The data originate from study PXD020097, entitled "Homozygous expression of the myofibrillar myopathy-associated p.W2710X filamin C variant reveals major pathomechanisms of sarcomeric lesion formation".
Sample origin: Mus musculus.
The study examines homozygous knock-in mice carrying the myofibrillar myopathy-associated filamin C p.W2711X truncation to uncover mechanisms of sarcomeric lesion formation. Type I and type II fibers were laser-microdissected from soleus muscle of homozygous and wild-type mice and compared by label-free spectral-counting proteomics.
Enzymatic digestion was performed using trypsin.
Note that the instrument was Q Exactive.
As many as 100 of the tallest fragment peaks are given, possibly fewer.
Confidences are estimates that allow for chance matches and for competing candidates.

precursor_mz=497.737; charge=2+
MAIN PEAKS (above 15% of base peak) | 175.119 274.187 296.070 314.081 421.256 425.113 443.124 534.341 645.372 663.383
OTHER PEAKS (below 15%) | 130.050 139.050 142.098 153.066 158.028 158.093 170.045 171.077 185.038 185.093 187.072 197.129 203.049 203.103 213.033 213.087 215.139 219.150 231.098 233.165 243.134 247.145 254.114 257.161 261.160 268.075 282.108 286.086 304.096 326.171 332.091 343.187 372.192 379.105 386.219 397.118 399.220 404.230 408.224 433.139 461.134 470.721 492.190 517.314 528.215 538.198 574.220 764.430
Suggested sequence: C[+39.9949]STELFVR 75%
Neutral mass: 993.459 Da
Fragment annotation: 175.12 y1 +R | 274.19 y2 +V | 421.26 y3 +F | 534.34 y4 +L | 663.38 y5 +E | 764.43 y6 +T | 332.09 b3 +C[+39.9949]ST | 461.13 b4 +E | 574.22 b5 +L | 158.09 y1-NH3 | 257.16 y2-NH3 | 404.23 y3-NH3 | 517.31 y4-NH3 | 645.37 y5-H2O | 213.03 b2-H2O | 314.08 b3-H2O | 443.12 b4-H2O | 203.05 a2 | 304.10 a3 | 433.14 a4 | 203.10 internal-TE-CO | 213.09 internal-TE-H2O | 215.14 internal-EL-CO | 219.15 internal-FV-CO | 231.10 internal-TE | 233.17 internal-LF-CO | 243.13 internal-EL | 247.15 internal-FV | 261.16 internal-LF